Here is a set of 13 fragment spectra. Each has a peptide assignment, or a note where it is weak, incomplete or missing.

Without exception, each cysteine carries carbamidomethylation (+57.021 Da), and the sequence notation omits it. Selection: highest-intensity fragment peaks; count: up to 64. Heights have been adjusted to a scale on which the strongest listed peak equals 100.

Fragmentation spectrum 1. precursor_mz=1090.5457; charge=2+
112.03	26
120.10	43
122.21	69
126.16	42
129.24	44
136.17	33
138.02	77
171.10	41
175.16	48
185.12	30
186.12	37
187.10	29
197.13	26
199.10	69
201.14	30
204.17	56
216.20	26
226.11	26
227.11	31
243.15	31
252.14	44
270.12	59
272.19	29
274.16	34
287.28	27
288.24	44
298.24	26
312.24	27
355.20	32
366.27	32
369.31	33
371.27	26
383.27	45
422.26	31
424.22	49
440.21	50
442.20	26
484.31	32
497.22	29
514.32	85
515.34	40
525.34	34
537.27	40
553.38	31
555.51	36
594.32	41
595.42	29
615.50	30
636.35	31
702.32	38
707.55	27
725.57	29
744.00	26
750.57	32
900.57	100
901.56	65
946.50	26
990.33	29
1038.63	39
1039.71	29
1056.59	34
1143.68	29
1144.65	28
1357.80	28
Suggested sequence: TAPTALGITLSSS(+79.97)PTSTPELR (0.70); alternatively TAPTALGITLSS(+79.97)SPTSTPELR (0.15); alternatively TAPTALGITLS(+79.97)SSPTSTPELR (0.10)
Same sequence; the site is what is uncertain.
Protein match: Multiple PDZ domain protein (MPDZ, O75970)
Fragment assignments for the leading candidate: {"175.16": "y1", "252.14": "b3-H2O", "270.12": "b3", "288.24": "y2", "371.27": "b4", "424.22": "b5-H2O", "442.20": "b5", "497.22": "y4-NH3", "514.32": "y4", "537.27": "b6-H2O", "555.51": "b6", "594.32": "b7-H2O", "615.50": "y5", "702.32": "y6", "707.55": "b8-H2O", "725.57": "b8", "900.57": "y8", "901.56": "y8+i", "1056.59": "y10-H3PO4", "1143.68": "y11-H3PO4", "1357.80": "y13-H3PO4"}

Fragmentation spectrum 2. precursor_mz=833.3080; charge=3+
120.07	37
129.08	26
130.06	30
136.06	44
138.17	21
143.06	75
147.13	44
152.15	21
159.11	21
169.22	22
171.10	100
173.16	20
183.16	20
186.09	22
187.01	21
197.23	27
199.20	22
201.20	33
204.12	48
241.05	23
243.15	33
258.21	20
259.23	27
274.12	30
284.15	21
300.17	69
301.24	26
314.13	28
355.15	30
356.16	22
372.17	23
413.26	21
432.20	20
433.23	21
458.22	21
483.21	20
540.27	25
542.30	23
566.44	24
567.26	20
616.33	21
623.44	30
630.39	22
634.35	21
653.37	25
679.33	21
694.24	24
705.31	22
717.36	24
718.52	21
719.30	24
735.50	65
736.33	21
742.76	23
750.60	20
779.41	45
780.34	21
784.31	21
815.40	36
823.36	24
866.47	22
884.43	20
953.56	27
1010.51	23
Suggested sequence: VAELEEEQS(+79.97)QGS(+79.97)S(+79.97)SYSDWVK (0.30); alternatively VAELEEEQS(+79.97)QGS(+79.97)SSYS(+79.97)DWVK (0.20); alternatively VAELEEEQSQGS(+79.97)S(+79.97)SYS(+79.97)DWVK (0.10); alternatively VAELEEEQS(+79.97)QGS(+79.97)SS(+79.97)YSDWVK (0.10)
Same sequence; the site is what is uncertain.
Fragment assignments for the leading candidate: {"129.08": "y1-H2O", "136.06": "imm(Y)", "143.06": "a2", "147.13": "y1", "159.11": "imm(W)", "171.10": "b2", "300.17": "b3", "413.26": "b4", "432.20": "y3", "542.30": "b5", "616.33": "y5-H2O", "634.35": "y5", "653.37": "b6-H2O or y11-H3PO4^2", "866.47": "y7-H2O", "884.43": "y7", "953.56": "y8-H3PO4"}

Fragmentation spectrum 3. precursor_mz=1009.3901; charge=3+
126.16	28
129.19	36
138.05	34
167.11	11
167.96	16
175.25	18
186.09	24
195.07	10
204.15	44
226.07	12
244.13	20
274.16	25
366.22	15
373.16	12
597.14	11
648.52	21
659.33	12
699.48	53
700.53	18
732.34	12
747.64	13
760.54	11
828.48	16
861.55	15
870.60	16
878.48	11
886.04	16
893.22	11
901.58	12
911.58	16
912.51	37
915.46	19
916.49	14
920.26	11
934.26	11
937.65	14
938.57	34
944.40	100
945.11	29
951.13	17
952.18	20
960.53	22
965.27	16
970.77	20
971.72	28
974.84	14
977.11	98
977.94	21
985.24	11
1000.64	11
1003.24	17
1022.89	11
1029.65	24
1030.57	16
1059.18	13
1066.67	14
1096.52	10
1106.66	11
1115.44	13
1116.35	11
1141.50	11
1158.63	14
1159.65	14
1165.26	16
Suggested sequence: KDEETEES(+79.97)EYDS(+79.97)EHENSEPVTNIR (0.85); alternatively KDEETEESEY(+79.97)DS(+79.97)EHENSEPVTNIR (0.05)
Same sequence; the site is what is uncertain.
Theoretical neutral mass: 3025.1387 Da | Protein match: Pericentriolar material 1 protein (PCM1, Q15154)
Fragment assignments for the leading candidate: {"175.25": "y1", "244.13": "b2", "373.16": "b3", "648.52": "y11^2", "699.48": "y6", "700.53": "y6+i", "732.34": "b6", "747.64": "y13-H3PO4^2", "828.48": "y7", "861.55": "b7", "886.04": "b14-H3PO4^2", "915.46": "y8", "916.49": "y8+i", "977.11": "prec-H3PO4^3", "1029.65": "y9", "1030.57": "y9+i", "1115.44": "b18-H3PO4^2", "1141.50": "y10-NH3", "1158.63": "y10"}

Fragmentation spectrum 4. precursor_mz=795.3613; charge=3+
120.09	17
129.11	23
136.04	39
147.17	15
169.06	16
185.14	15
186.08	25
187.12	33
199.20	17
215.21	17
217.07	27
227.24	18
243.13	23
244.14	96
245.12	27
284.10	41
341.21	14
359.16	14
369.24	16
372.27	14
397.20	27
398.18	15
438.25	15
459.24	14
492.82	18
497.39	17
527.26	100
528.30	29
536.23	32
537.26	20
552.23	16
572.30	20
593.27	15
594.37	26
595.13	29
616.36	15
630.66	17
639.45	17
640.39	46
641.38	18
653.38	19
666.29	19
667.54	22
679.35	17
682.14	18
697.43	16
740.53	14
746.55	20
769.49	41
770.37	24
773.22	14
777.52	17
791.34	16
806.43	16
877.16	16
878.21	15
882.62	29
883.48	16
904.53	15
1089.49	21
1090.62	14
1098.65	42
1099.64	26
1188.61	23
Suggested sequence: LS(+79.97)S(+79.97)GEGPTLANVSELELPADPK (0.80); alternatively LS(+79.97)SGEGPT(+79.97)LANVSELELPADPK (0.10); alternatively LSS(+79.97)GEGPT(+79.97)LANVSELELPADPK (0.05)
Same sequence; the site is what is uncertain.
Protein match: Fibroblast growth factor receptor 3 (FGFR3, P22607)
Fragment assignments for the leading candidate: {"129.11": "y1-H2O", "147.17": "y1", "227.24": "y2-NH3", "244.14": "y2", "341.21": "y3-H2O", "359.16": "y3", "527.26": "y5", "528.30": "y5+i", "536.23": "b5-H3PO4", "593.27": "b6-H3PO4", "594.37": "b11^2", "595.13": "b12-H3PO4^2", "640.39": "y6", "641.38": "y6+i", "769.49": "y7", "770.37": "y7+i", "791.34": "b8-H3PO4", "882.62": "y8", "883.48": "y8+i", "904.53": "b9-H3PO4", "1089.49": "b11-H3PO4", "1090.62": "b11-H3PO4+i", "1098.65": "y10", "1099.64": "y10+i", "1188.61": "b12-H3PO4"}

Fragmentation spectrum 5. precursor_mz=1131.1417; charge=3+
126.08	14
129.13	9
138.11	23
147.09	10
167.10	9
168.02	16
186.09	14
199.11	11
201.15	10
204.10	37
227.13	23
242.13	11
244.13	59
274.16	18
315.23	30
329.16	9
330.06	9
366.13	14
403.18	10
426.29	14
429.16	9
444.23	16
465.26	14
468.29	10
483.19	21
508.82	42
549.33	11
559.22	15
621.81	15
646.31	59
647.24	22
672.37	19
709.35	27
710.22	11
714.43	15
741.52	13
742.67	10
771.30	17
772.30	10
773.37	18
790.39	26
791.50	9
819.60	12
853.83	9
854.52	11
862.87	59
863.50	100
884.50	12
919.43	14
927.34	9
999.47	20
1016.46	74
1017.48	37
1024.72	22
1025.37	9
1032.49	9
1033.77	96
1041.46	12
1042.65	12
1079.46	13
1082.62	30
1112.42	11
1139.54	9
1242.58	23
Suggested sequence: unknown

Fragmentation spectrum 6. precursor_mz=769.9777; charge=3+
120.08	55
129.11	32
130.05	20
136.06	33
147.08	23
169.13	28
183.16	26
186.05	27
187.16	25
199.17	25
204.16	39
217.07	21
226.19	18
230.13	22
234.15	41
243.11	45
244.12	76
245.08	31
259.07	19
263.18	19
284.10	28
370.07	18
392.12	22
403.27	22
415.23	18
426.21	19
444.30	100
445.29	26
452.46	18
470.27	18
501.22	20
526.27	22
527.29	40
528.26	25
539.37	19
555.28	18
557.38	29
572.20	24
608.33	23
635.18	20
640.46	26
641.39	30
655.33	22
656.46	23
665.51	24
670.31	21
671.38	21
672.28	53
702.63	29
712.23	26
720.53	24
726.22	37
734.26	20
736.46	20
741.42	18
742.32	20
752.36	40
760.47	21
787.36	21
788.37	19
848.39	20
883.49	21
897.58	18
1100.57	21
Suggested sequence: unidentified

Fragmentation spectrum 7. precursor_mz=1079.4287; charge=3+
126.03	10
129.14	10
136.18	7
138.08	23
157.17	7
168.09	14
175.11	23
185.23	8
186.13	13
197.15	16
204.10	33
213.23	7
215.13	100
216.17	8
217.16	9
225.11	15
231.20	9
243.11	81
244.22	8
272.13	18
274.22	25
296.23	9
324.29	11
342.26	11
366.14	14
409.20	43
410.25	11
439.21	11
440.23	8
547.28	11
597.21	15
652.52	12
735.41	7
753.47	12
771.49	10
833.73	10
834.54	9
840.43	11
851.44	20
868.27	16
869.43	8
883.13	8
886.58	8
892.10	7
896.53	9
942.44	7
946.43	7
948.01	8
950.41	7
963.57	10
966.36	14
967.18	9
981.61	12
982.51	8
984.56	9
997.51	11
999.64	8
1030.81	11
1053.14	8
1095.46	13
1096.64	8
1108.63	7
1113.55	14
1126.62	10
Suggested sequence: not identified

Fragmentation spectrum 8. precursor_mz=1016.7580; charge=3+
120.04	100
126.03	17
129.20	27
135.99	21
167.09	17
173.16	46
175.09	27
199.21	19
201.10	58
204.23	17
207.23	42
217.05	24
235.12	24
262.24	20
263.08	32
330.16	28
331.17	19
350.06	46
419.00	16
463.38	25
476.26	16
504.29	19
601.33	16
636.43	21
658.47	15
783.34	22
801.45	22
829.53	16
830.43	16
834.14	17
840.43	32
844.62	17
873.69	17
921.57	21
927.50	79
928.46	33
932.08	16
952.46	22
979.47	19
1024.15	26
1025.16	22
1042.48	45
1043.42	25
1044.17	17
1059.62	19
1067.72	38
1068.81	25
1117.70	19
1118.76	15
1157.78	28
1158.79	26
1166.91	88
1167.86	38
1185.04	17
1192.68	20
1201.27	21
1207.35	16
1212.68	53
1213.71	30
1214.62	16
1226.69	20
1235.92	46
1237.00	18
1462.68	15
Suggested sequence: LSFDSS(+79.97)PTSSTDGHSSYGLDSGFCTISR (0.80); alternatively LSFDS(+79.97)SPTSSTDGHSSYGLDSGFCTISR (0.10)
Same sequence; the site is what is uncertain.
Protein match: Cdc42 effector protein 1 (CDC42EP1, Q00587)
Fragment assignments for the leading candidate: {"120.04": "imm(F)", "135.99": "imm(Y)", "173.16": "a2", "175.09": "y1", "201.10": "b2", "262.24": "y2", "330.16": "b3-H2O", "463.38": "b4", "476.26": "y4", "636.43": "y5", "783.34": "y6", "840.43": "y7", "927.50": "y8", "928.46": "y8+i", "979.47": "y27^3", "1024.15": "y19^2", "1042.48": "y9", "1043.42": "y9+i", "1067.72": "y20^2", "1166.91": "y22^2", "1201.27": "y23-H3PO4^2", "1207.35": "b23^2 or b12-H3PO4", "1212.68": "y11", "1213.71": "y11+i", "1462.68": "y13"}

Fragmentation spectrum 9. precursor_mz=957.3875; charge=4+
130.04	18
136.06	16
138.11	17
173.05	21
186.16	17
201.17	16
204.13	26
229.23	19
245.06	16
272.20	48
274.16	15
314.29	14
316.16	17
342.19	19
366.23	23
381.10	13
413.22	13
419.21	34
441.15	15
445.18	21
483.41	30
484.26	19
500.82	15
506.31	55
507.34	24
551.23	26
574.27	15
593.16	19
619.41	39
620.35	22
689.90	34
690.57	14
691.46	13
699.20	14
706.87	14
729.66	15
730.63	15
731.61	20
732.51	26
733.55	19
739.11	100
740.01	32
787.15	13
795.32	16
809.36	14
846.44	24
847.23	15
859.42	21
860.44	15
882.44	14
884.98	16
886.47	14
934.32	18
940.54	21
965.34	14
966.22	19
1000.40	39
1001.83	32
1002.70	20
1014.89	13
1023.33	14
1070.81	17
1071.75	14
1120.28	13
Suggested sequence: AEDEECENDGVGGNLLCSYGT(+79.97)PPDS(+79.97)PGNLLSFPR (0.45); alternatively AEDEECENDGVGGNLLCS(+79.97)YGTPPDS(+79.97)PGNLLSFPR (0.45)
Same sequence; the site is what is uncertain.
Protein match: Phosphatidylinositol 5-phosphate 4-kinase type-2 beta (PIP4K2B, P78356)
Fragment assignments for the leading candidate: {"136.06": "imm(Y)", "173.05": "a2", "201.17": "b2", "272.20": "y2", "316.16": "b3", "419.21": "y3", "445.18": "b4", "500.82": "y9^2", "506.31": "y4", "507.34": "y4+i", "574.27": "b5", "619.41": "y5", "689.90": "y13-H3PO4^2", "732.51": "y6", "739.11": "y13^2", "846.44": "y7", "886.47": "y8-NH3", "1000.40": "y9"}

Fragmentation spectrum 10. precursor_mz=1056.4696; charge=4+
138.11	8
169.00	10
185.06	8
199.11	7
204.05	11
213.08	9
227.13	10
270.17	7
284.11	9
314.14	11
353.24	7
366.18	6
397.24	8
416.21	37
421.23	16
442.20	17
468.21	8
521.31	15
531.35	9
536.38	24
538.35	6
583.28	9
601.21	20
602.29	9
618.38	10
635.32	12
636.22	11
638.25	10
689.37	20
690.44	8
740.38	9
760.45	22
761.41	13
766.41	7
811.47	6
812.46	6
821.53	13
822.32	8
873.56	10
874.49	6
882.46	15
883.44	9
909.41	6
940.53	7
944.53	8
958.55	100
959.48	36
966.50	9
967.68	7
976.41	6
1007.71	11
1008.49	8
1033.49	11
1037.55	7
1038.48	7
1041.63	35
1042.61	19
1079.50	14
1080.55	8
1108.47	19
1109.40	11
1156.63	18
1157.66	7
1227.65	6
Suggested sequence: no reliable match

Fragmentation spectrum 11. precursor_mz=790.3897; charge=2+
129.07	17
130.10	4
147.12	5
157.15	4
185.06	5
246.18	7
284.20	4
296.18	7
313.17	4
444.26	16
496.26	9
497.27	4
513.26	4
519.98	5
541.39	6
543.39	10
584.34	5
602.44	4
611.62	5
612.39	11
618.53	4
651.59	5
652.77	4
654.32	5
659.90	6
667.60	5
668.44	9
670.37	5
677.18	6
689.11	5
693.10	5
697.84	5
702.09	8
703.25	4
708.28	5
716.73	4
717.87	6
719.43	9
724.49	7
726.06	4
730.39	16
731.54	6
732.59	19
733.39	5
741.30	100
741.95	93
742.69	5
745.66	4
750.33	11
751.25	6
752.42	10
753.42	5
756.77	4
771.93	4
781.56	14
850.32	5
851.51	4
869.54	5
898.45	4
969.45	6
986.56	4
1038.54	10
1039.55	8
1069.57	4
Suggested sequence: TTHRPHPAAS(+79.97)PSLK (0.99)
Theoretical neutral mass: 1578.7668 Da | Protein match: Ankyrin-2 (ANK2, Q01484)
Fragment assignments: {"129.07": "y1-H2O", "147.12": "y1", "185.06": "b2-H2O", "444.26": "y4", "496.26": "b4", "513.26": "y5-H3PO4", "584.34": "y6-H3PO4", "668.44": "b13-H3PO4^2", "730.39": "b6", "731.54": "b6+i", "741.30": "prec-H3PO4^2", "752.42": "y8-H3PO4", "781.56": "prec-H2O^2", "850.32": "y8", "898.45": "b8", "986.56": "y10-H3PO4", "1038.54": "b10-H3PO4", "1039.55": "b10-H3PO4+i"}

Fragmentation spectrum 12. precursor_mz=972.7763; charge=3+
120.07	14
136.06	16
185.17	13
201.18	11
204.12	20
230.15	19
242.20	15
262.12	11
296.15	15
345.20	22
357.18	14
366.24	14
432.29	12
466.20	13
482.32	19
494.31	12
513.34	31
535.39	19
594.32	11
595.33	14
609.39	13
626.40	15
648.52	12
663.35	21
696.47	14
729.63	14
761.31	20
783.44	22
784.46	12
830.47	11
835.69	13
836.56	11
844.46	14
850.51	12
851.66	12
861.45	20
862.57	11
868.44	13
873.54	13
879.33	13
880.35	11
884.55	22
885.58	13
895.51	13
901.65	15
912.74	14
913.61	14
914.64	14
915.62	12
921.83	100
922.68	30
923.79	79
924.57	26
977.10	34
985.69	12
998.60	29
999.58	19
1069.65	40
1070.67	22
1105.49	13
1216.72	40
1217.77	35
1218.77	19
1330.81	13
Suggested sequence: ES(+79.97)PSEGS(+79.97)LQPSSIQIFANTSTLHGIR (0.60); alternatively ES(+79.97)PS(+79.97)EGSLQPSSIQIFANTSTLHGIR (0.25); alternatively ESPS(+79.97)EGS(+79.97)LQPSSIQIFANTSTLHGIR (0.10)
Same sequence; the site is what is uncertain.
Protein match: Acid-sensing ion channel 2 (ASIC2, Q16515)
Fragment assignments for the leading candidate: {"120.07": "imm(F)", "296.15": "b3-H3PO4", "345.20": "y3", "366.24": "a3", "482.32": "y4", "535.39": "y10^2", "595.33": "y5", "696.47": "y6", "729.63": "y13^2", "783.44": "y7", "784.46": "y7+i", "884.55": "y8", "885.58": "y8+i", "921.83": "y17^2", "985.69": "y18^2", "998.60": "y9", "999.58": "y9+i", "1069.65": "y10", "1070.67": "y10+i", "1216.72": "y11", "1217.77": "y11+i"}

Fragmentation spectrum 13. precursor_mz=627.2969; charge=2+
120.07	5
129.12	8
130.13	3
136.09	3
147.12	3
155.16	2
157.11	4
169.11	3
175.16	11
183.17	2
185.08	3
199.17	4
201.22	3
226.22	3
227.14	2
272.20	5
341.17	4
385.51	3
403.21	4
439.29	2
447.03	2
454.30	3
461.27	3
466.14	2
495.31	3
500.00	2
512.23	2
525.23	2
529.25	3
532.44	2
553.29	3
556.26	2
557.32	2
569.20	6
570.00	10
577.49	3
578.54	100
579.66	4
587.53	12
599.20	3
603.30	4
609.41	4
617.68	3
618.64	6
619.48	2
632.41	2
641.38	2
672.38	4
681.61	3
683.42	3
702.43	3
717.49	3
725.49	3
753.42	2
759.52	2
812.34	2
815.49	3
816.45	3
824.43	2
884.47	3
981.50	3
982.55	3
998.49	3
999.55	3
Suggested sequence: RDS(+79.97)IVAELDR (0.90)
Theoretical neutral mass: 1252.5813 Da
Fragment assignments: {"129.12": "a1", "157.11": "y1-H2O", "175.16": "y1", "341.17": "b3-H3PO4", "403.21": "y3", "439.29": "b3", "454.30": "b4-H3PO4", "532.44": "y4", "553.29": "b5-H3PO4", "578.54": "prec-H3PO4^2", "603.30": "y5", "702.43": "y6", "753.42": "b7-H3PO4", "815.49": "y7", "884.47": "y8-H3PO4", "981.50": "b9-H3PO4", "982.55": "y8"}

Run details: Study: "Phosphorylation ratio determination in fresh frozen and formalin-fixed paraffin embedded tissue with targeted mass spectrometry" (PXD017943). The analysed material came from Homo sapiens. MS/MS acquired on Orbitrap Fusion Lumos. Fragments were measured at unit resolution, so match them within 0.5 m/z.